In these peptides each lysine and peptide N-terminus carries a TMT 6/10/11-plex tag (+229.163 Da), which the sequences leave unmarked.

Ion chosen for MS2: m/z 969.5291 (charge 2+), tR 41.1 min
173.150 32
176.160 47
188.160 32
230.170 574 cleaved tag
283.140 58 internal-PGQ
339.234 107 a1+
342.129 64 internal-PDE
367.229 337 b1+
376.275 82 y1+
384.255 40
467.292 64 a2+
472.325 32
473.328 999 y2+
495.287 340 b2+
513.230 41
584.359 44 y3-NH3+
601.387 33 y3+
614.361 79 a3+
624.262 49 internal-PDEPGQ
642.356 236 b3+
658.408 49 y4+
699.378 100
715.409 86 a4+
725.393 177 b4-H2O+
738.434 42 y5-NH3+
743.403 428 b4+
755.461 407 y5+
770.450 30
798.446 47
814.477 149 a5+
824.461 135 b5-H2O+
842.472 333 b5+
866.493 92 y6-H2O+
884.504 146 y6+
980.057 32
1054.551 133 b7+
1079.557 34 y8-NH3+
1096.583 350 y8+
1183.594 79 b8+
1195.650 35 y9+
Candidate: HQFTVPDEPGQPK
P(correct): 0.99
Could also be: none
PTMs: only the fixed ones | Calculated mass: 1937.0413 Da | Mass error: +1.2 ppm | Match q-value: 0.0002 | Protein: Bent, isoform F (bt, D1YSG0) | Location: 7045-7057 | Precursor neutral mass: 1937.044 Da

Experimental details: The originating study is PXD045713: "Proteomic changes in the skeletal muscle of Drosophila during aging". The sample derives from Drosophila melanogaster. Recorded for this sample: run type: fraction series; strain: w1118; material: thorax (skeletal muscle), male; mixed conditions: age 1 week and 8 weeks; fraction: 14. Protease used: trypsin. Precursors were fragmented using HCD; instrument: Orbitrap Fusion.